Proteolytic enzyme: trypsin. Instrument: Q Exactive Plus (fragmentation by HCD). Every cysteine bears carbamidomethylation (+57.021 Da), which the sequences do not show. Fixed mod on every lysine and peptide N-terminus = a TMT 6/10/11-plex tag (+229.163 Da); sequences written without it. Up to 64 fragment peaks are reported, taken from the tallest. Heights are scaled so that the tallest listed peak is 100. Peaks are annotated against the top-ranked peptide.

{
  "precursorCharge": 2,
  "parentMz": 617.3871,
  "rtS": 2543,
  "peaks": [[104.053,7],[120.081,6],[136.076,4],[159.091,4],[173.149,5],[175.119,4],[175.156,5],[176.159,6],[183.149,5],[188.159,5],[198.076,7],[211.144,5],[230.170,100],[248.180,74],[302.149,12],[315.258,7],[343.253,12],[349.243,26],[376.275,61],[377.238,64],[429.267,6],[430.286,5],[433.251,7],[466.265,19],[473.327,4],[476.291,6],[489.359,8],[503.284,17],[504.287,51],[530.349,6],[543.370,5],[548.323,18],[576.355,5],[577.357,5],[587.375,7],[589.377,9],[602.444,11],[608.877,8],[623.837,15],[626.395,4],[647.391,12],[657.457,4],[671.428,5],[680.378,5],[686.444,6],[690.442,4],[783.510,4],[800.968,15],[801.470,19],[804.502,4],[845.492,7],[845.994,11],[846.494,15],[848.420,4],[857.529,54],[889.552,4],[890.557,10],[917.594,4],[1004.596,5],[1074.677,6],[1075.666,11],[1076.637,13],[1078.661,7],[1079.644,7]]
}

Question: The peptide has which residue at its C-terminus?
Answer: K = lysine.

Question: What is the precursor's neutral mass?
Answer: 1232.760 Da, found by subtracting 1.00728 from the m/z and multiplying the difference by 2.

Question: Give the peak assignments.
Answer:
| m/z | ion |
|---|---|
| 376.275 | y1 |
| 548.323 | y3 |
| 647.391 | y4 |
| 857.529 | y6 |
| 429.267 | y6^2 |
| 377.238 | b1 |
| 587.375 | b3 |
| 686.444 | b4 |
| 349.243 | a1 |
| 120.081 | imm(F) |
| 230.170 | whole tag |

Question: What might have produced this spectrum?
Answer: FPLVGDK
Chance of being right: 0.95
Next best: n/a

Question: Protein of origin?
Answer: HAMP domain-containing protein (E8L03_08065, A0ABX6NGQ5), residues 242 to 248 (shared; other genes: 1).

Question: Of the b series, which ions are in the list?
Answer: b1, b3 and b4.

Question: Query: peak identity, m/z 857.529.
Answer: The peak at m/z 857.529 belongs to y6, i.e. the last 6 residues (PLVGDK), charge 1+.